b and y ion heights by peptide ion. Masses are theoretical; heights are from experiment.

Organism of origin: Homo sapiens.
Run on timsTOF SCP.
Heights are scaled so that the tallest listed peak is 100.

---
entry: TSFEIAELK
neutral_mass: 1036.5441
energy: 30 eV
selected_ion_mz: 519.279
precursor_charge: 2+
mz_values: [260.197, 336.155, 389.239, 460.277, 465.198, 573.361, 578.282, 702.403, 778.362, 849.472, 936.504]
intensity_values: [68, 47, 39, 95, 71, 85, 28, 100, 36, 52, 51]
assignment: ["y2", "b3", "y3", "y4", "b4", "y5", "b5", "y6", "b7", "y7", "y8"]

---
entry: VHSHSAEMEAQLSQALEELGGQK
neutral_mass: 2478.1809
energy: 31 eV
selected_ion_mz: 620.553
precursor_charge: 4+
mz_values: [332.193, 389.214, 440.193, 461.226, 502.298, 504.714, 604.262, 631.341, 660.804, 748.337, 760.384, 768.349, 803.868, 873.468, 879.378, 924.931, 1079.458, 1159.595]
intensity_values: [84, 70, 89, 52, 98, 70, 90, 74, 70, 98, 74, 47, 100, 57, 15, 79, 69, 52]
assignment: ["y3", "y4", "b8++", "b4", "y5", "b9++", "b11++", "y6", "b12++", "b7", "y7", "b14++", "b15++", "y8", "b8", "b17++", "b10", "y11"]

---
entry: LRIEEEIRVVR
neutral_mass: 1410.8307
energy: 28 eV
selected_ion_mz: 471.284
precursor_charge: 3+
mz_values: [274.187, 321.724, 373.256, 385.706, 386.245, 450.767, 512.319, 515.288, 520.298, 571.830, 619.367, 641.362, 770.404, 883.488]
intensity_values: [38, 100, 66, 16, 77, 37, 38, 39, 48, 73, 4, 44, 46, 18]
assignment: ["y2", "y5++", "y3", "b6++", "y6++", "y7++", "b4", "y8++", "b8++", "y9++", "b10++", "b5", "b6", "b7"]

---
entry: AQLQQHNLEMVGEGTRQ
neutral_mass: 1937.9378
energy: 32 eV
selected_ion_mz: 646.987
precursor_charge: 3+
mz_values: [313.187, 410.707, 441.246, 461.247, 467.249, 531.770, 590.289, 597.290, 647.311, 706.363, 746.379, 870.428, 877.420, 933.490, 934.458, 1006.462, 1062.533, 1193.573]
intensity_values: [16, 63, 81, 76, 74, 100, 84, 81, 68, 58, 94, 85, 34, 34, 18, 35, 51, 49]
assignment: ["b3", "b7++", "b4", "y4", "b8++", "b9++", "y5", "b10++", "y6", "b6", "y7", "y15++", "y8", "b8", "y16++", "y9", "b9", "b10"]

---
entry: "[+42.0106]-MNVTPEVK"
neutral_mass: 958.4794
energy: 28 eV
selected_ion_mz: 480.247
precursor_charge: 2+
mz_values: [246.181, 288.101, 375.224, 387.170, 472.277, 488.217, 573.324, 672.393, 786.436]
intensity_values: [32, 61, 43, 41, 78, 46, 100, 38, 29]
assignment: ["y2", "b2", "y3", "b3", "y4", "b4", "y5", "y6", "y7"]